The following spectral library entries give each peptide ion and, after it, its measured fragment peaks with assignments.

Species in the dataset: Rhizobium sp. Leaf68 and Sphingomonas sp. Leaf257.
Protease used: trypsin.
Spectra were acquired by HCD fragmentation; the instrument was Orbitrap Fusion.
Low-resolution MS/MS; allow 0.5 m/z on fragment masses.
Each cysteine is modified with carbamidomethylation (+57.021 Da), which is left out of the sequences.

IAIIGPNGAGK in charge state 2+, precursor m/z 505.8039
897.5 ... 9 = y10
827.5 ... 3 = y9 13C
826.5 ... 18 = y9
714.4 ... 8 = y8 13C
713.4 ... 55 = y8
696.5 ... 3 = y8-NH3
695.4 ... 2 = y8-H2O
627.4 ... 2
601.2 ... 14 = y7 13C
600.3 ... 100 = y7
583.3 ... 5
582.3 ... 7 = y7-H2O
565.4 ... 2 = b6
561.4 ... 2
544.4 ... 2 = y6 13C
543.3 ... 24 = y6
526.2 ... 2
519.2 ... 2
510.3 ... 2
497.4 ... 3
493.3 ... 2
489.3 ... 11
446.2 ... 2 = y5
437.2 ... 4
423.2 ... 2
414.9 ... 2
411.4 ... 2 = b4
397.2 ... 3
393.6 ... 2
383.3 ... 4 = a4
380.1 ... 9
379.2 ... 2
362.5 ... 2
357.3 ... 4 = y8++
355.2 ... 9
352.2 ... 3
340.1 ... 2
332.1 ... 6 = y4
327.2 ... 2
298.2 ... 30 = b3
295.1 ... 2
284.2 ... 3
283.1 ... 6
275.2 ... 2 = y3
272.1 ... 2 = y6++
253.2 ... 14
242.2 ... 3
239.1 ... 2
227.2 ... 7
225.2 ... 2
207.1 ... 2
204.1 ... 3 = y2
201.1 ... 4
199.2 ... 22
186.1 ... 3
185.1 ... 55 = b2
177.1 ... 7
175.1 ... 3
157.1 ... 24 = a2
145.1 ... 7
133.1 ... 12
129.1 ... 5
127.1 ... 2
120.1 ... 2
Match confidence: 0.99

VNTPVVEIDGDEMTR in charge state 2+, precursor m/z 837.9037
1165.5 ... 15 = y10 13C
1164.6 ... 18 = y10
1067.4 ... 9
1066.5 ... 36 = y9 13C
1065.5 ... 55 = y9
938.4 ... 8
937.4 ... 30 = y8 13C
936.4 ... 55 = y8
890.5 ... 9
829.2 ... 23 = parent-H2O++
824.3 ... 27 = y7 13C
823.3 ... 61 = y7
780.4 ... 8
779.6 ... 14
778.3 ... 9
777.4 ... 30
731.6 ... 24 = y13++
723.3 ... 11
722.6 ... 70
709.3 ... 24 = y6 13C
708.3 ... 69 = y6
706.3 ... 15
681.8 ... 19
681.1 ... 98 = y12++
593.4 ... 14
592.4 ... 22 = b6-H2O
538.4 ... 11
537.2 ... 9 = y4 13C
536.3 ... 28 = y4
520.3 ... 11
511.3 ... 9 = b5
510.3 ... 8
508.4 ... 8
494.2 ... 15
493.3 ... 18 = b5-H2O
425.2 ... 25
407.1 ... 10 = y3
397.3 ... 16
395.2 ... 11 = b4-NH3
394.2 ... 8 = b4-H2O
379.3 ... 10
368.2 ... 9
367.2 ... 8
316.1 ... 11
315.2 ... 43 = b3
298.2 ... 36 = b3-NH3
297.1 ... 15
296.1 ... 25
285.2 ... 8
280.2 ... 28
269.2 ... 11
253.1 ... 10
252.1 ... 9
216.1 ... 18
215.1 ... 8
214.1 ... 100 = b2
199.2 ... 11
198.1 ... 9
197.1 ... 62 = b2-NH3
186.1 ... 18 = a2
181.1 ... 8
175.1 ... 13 = y1
171.1 ... 12
169.1 ... 47
Match confidence: 0.99

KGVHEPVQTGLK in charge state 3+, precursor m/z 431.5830
871.5 ... 13 = y8
743.4 ... 27 = y7 13C
742.5 ... 96 = y7
645.5 ... 59 = y6
605.4 ... 14
551.3 ... 30 = b5
546.4 ... 66 = y5
534.2 ... 30
530.3 ... 15
529.3 ... 75
528.3 ... 44
527.4 ... 20
520.2 ... 21
510.3 ... 14
506.2 ... 12
505.0 ... 23 = y9++
486.8 ... 31
483.3 ... 14
426.1 ... 25
423.2 ... 39
422.3 ... 94 = b4
419.6 ... 16
418.3 ... 66 = y4
406.3 ... 12 = b4-NH3 13C
405.2 ... 50 = b4-NH3
404.3 ... 25 = b4-H2O
400.2 ... 15
394.2 ... 19
386.0 ... 13
383.1 ... 15
382.2 ... 14
377.2 ... 35
374.1 ... 16 = b7++
371.9 ... 66 = y7++
365.3 ... 14 = b7-H2O++
360.3 ... 22
351.9 ... 24
346.1 ... 14
325.0 ... 63 = b6++
323.3 ... 17
322.2 ... 19
317.2 ... 35
316.3 ... 79
294.1 ... 30
276.2 ... 45 = b5++
267.3 ... 62
262.2 ... 16
260.2 ... 17 = y2
253.5 ... 15
249.1 ... 23
242.3 ... 15
237.2 ... 13
211.7 ... 31 = b4++
209.2 ... 15
203.2 ... 28
197.4 ... 32
189.2 ... 51
175.1 ... 16
169.1 ... 51 = b2-NH3
147.1 ... 62 = y1
130.1 ... 58
129.1 ... 100 = y1-H2O
115.1 ... 13
110.2 ... 30 = H immonium
Match confidence: 0.99

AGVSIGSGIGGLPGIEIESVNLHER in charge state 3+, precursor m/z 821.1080
1492.8 ... 7 = y13
1096.6 ... 7 = y9
1018.6 ... 5
1017.7 ... 22 = y20++
989.2 ... 7 = y19++
984.4 ... 11 = y8 13C
983.5 ... 22 = y8
945.8 ... 6
917.6 ... 5
861.5 ... 8
860.6 ... 21 = y16++
855.3 ... 5 = y7 13C
854.4 ... 15 = y7
803.6 ... 5 = y14++
767.4 ... 7 = y6
747.9 ... 14
747.0 ... 100 = y13++
738.5 ... 6
737.8 ... 5
724.5 ... 5 = b9-H2O
669.5 ... 6
668.3 ... 19 = y5
613.4 ... 5 = y10++
611.3 ... 6 = b8-H2O
554.3 ... 7
549.2 ... 5
524.3 ... 15
514.3 ... 7
510.5 ... 5
497.3 ... 5
495.3 ... 5
467.2 ... 10 = b6-H2O
457.3 ... 7 = a6
441.2 ... 14 = y3
440.4 ... 6
438.3 ... 5
429.2 ... 5
428.1 ... 7
411.1 ... 5
410.3 ... 11 = b5-H2O
400.4 ... 11
397.3 ... 14
384.2 ... 5
383.2 ... 8
382.2 ... 14
372.3 ... 7
368.2 ... 6
365.2 ... 8
354.2 ... 10
351.3 ... 5
315.2 ... 17 = b4
311.1 ... 23
304.1 ... 7 = y2
297.2 ... 26 = b4-H2O
296.2 ... 9
287.2 ... 5
285.2 ... 6
268.1 ... 5
240.2 ... 6
228.1 ... 6 = b3
187.1 ... 5
183.0 ... 5
173.1 ... 7
155.1 ... 8
Match confidence: 0.99